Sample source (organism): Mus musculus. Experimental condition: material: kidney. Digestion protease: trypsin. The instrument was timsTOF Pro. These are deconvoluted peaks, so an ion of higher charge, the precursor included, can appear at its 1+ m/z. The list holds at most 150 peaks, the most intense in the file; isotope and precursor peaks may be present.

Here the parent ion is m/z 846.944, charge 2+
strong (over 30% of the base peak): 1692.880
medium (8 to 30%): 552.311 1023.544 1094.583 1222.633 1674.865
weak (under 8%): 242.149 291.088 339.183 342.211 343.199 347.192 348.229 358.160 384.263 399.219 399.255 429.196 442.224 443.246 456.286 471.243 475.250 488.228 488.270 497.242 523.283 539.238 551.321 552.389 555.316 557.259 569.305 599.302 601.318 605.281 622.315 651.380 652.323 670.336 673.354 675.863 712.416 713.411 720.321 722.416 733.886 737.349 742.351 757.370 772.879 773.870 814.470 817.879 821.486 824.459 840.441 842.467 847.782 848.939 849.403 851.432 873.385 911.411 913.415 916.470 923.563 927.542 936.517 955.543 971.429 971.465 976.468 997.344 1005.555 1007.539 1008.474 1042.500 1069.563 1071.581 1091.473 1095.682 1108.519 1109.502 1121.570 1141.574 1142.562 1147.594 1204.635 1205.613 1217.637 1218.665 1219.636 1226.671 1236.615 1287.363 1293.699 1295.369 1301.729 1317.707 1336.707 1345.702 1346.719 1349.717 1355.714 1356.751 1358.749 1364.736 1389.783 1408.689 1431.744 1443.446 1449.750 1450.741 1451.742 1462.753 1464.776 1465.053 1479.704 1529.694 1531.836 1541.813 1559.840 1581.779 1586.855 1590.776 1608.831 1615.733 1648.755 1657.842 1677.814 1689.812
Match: LDELQASDVAVK(+86.04)YR (confidence 0.90)
PTMs: hydroxyisobutyrylation on K12 | Bonds covered: 10 of 13 | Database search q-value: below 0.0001 | Neutral mass: 1691.873 Da | Order not fixed by the main ion series: L1-D2, K12-R14
Identified fragments: 552.311 = y3 +K(+86.04)YR, 651.380 = y4 +V, 722.416 = y5 +A, 821.486 = y6 +V, 936.517 = y7 +D, 1023.544 = y8 +S, 1094.583 = y9 +A, 1222.633 = y10 +Q, 1464.776 = y12 +EL, 358.160 = b3 +LDE, 471.243 = b4 +L, 599.302 = b5 +Q, 670.336 = b6 +A, 757.370 = b7 +S, 971.465 = b9 +DV, 1042.500 = b10 +A, 1141.574 = b11 +V, 1204.635 = y10-H2O, 1205.613 = y10-NH3, 1317.707 = y11-H2O, 652.323 = b6-H2O, 443.246 = a4, 1692.880 = parent